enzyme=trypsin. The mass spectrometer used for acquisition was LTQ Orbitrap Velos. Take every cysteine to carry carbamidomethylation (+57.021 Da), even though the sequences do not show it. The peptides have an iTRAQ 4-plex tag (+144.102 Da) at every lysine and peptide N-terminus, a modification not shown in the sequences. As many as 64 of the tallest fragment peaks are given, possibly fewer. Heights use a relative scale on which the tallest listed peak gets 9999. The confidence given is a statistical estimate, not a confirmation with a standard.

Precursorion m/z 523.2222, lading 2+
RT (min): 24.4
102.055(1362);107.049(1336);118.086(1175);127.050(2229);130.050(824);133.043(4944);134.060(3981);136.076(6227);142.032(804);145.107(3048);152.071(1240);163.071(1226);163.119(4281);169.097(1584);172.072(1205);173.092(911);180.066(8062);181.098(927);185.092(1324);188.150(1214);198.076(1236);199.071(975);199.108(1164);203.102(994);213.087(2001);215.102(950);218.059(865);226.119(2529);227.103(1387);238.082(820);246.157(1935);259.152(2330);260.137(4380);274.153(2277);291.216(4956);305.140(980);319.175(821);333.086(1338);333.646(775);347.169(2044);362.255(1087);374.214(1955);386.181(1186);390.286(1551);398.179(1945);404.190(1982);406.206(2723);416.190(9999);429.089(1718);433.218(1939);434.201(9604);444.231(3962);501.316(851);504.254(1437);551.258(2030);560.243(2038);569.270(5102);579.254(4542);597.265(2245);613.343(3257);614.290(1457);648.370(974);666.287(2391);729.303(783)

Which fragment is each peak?
118.086 = y1 +V, 260.137 = b1 +D, 347.169 = b2 +S, 434.201 = b3 +S, 597.265 = b4 +Y, 215.102 = y2-NH3, 416.190 = b3-H2O, 579.254 = b4-H2O, 319.175 = a2, 406.206 = a3, 569.270 = a4, 133.043 = imm C(cam), 136.076 = imm Y

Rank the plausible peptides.
DSSYCGNV, 95%

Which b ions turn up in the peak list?
b1, b2, b3 and b4.

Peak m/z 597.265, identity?
The annotation at m/z 597.265 is b4, which stands for the first 4 residues (DSSY), charge 1+.

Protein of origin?
Transmembrane protein 131-like (TMEM131L, A2VDJ0), residues 1602 to 1609.